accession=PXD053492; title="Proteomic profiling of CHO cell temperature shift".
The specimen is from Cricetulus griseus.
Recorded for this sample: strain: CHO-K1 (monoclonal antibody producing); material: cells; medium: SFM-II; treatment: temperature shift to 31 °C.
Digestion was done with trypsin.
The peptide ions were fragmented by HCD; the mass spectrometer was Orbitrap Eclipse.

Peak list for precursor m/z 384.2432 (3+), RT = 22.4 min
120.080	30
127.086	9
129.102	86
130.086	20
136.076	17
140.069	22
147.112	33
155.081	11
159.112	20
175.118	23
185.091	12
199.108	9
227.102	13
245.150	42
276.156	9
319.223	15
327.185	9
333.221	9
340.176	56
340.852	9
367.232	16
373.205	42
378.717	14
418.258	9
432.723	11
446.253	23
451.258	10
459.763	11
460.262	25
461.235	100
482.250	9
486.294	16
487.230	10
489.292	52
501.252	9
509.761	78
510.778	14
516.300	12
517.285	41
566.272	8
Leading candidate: KKPTPIIPEK (99%)
Monoisotopic mass: 1149.7121 Da; Intensity explained: 22%; Bonds covered: 5 of 9; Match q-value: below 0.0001; Stretches of unproven order: P3-I6
Peak labels: 147.112 is y1 | 276.156 is y2 | 373.205 is y3 | 486.294 is y4 | 129.102 is b2^2 | 333.221 is b6^2 | 130.086 is y1-17